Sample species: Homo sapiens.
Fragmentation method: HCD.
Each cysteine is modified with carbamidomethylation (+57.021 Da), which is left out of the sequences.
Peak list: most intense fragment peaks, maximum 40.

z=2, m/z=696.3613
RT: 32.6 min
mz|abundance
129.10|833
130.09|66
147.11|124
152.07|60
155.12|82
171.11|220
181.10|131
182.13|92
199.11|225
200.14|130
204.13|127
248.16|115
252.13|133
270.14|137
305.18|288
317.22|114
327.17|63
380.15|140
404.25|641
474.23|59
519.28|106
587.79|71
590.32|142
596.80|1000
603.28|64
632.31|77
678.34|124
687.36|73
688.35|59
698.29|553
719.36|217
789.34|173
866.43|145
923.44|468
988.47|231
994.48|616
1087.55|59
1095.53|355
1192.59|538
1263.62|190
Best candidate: KAPTAGFEADVGTK
Estimated confidence: very high
Monoisotopic mass: 1390.7092 Da; Bond coverage: 13 of 13; Taxon: Homo sapiens; Order not shown by the fragments: none
Interpreted peaks: 129.10 y1-H2O; 130.09 y1-NH3; 147.11 y1; 171.11 int. PT-CO; 181.10 int. PT-H2O; 182.13 b2-H2O; 199.11 int. PT; 200.14 b2; 248.16 y2; 252.13 int. APT-H2O; 270.14 int. APT; 305.18 y3; 327.17 int. PTAG; 404.25 y4; 474.23 int. PTAGF; 519.28 y5; 587.79 y12-H2O++; 590.32 y6; 596.80 y12++; 603.28 int. PTAGFE; 632.31 y13++; 687.36 precursor-H2O++; 719.36 y7; 866.43 y8; 923.44 y9; 988.47 b10; 994.48 y10; 1087.55 b11; 1095.53 y11; 1192.59 y12; 1263.62 y13